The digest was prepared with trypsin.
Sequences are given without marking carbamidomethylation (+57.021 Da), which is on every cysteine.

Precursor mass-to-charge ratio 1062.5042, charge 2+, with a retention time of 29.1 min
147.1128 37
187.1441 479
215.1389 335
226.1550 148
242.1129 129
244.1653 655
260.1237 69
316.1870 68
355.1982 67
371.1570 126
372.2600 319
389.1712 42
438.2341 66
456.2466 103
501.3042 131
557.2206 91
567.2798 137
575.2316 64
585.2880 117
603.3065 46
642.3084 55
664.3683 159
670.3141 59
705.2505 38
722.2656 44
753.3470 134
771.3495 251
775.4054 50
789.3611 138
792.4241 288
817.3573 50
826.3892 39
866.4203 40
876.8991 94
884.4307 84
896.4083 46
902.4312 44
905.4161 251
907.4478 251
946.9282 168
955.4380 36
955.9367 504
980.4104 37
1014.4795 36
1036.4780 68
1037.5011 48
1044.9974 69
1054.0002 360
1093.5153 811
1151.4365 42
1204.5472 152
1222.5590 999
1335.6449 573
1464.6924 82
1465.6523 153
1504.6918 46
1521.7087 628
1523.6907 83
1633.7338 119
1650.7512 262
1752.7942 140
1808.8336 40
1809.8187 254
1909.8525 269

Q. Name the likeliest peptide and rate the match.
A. TLTGTEGEIEGEDQYEKPK (0.99)

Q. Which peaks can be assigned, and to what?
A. {"147.1128": "y(1)+", "244.1653": "y(2)+", "372.2600": "y(3)+", "501.3042": "y(4)+", "664.3683": "y(5)+", "792.4241": "y(6)+", "907.4478": "y(7)+", "1093.5153": "y(9)+", "1222.5590": "y(10)+", "1335.6449": "y(11)+", "1464.6924": "y(12)+", "1521.7087": "y(13)+", "1650.7512": "y(14)+", "1808.8336": "y(16)+", "1909.8525": "y(17)+", "955.4380": "y(17)++", "215.1389": "b(2)+", "316.1870": "b(3)+", "789.3611": "b(8)+", "226.1550": "y(2)-H2O+", "775.4054": "y(6)-NH3+", "1204.5472": "y(10)-H2O+", "1504.6918": "y(13)-NH3+", "1633.7338": "y(14)-NH3+", "817.3573": "y(14)-NH3++", "896.4083": "y(16)-NH3++", "946.9282": "y(17)-NH3++", "355.1982": "b(4)-H2O+", "456.2466": "b(5)-H2O+", "585.2880": "b(6)-H2O+", "642.3084": "b(7)-H2O+", "771.3495": "b(8)-H2O+", "884.4307": "b(9)-H2O+", "187.1441": "a(2)+", "1054.0002": "prec-NH3++", "242.1129": "internal-TGT-H2O", "260.1237": "internal-TGT"}